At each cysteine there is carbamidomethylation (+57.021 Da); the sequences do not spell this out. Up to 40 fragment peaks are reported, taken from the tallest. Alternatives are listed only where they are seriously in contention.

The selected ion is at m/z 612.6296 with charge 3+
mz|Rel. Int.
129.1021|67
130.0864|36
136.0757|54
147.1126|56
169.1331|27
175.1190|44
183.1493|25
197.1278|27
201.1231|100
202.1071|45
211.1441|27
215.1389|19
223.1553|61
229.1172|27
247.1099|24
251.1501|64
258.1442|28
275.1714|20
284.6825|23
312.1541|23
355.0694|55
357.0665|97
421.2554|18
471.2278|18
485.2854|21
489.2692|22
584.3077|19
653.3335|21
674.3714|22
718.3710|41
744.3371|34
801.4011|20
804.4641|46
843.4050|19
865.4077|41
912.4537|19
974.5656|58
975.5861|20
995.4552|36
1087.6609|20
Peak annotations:
* 147.1126 = y1 +K
* 275.1714 = y2 +Q
* 489.2692 = y4 +DV
* 718.3710 = y6 +TQ
* 865.4077 = y7 +M(+15.99)
* 211.1441 = b2 +LP
* 584.3077 = b5 +LME
* 744.3371 = b6 +C
* 843.4050 = b7 +V
* 129.1021 = y1-H2O
* 130.0864 = y1-NH3
* 258.1442 = y2-NH3
* 183.1493 = a2
* 471.2278 = PLME internal
First choice: LPLMECVQM(+15.99)TQDVQK
Assignment confidence: 99%
Next best: none close
Modifications: oxidation on M9
Formula: C76H130N20O26S3
Source protein: ATP-dependent 6-phosphofructokinase, platelet type (Pfkp, Q9WUA3)
Protein positions: 354-368
Organism: Mus musculus

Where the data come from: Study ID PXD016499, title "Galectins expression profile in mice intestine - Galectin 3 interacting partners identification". Origin (species): Mus musculus. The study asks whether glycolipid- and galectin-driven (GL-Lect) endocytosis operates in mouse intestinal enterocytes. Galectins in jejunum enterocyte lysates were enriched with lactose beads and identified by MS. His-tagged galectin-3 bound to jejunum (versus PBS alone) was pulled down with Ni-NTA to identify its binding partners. Sample details: strain: C57BL/6; material: jejunum enterocytes. The digestion used trypsin. Precursors were fragmented using HCD.